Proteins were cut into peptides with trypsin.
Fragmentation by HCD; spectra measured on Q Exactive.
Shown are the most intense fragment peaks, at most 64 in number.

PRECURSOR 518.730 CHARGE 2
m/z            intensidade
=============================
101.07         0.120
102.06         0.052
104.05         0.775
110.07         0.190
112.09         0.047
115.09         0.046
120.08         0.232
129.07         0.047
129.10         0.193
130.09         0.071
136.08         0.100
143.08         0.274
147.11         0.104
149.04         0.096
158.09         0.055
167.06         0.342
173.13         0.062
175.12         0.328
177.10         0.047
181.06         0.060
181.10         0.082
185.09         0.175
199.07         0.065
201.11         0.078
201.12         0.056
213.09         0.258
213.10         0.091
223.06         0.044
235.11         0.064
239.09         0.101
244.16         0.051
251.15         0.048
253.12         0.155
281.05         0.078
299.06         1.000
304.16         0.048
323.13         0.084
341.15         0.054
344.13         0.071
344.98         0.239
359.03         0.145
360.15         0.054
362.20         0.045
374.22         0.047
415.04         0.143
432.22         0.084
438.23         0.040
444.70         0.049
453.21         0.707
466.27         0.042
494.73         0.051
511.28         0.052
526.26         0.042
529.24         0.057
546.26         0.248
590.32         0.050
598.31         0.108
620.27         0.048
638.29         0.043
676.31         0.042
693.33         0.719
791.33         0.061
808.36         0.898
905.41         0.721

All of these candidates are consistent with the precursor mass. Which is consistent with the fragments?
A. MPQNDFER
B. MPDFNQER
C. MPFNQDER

B

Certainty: 0.99
Peak labels: {"101.07": "immonium Q", "102.06": "immonium E", "104.05": "immonium M", "112.09": "immonium R-NH3", "120.08": "immonium F", "158.09": "y1-NH3", "175.12": "y1", "185.09": "internal PD-CO", "201.11": "a2", "213.09": "internal PD", "304.16": "y2", "344.13": "b3", "360.15": "internal PDF", "432.22": "y3", "444.70": "y7-NH3++", "453.21": "y7++", "529.24": "y4-NH3", "546.26": "y4", "676.31": "y5-NH3", "693.33": "y5", "791.33": "y6-NH3", "808.36": "y6", "905.41": "y7"}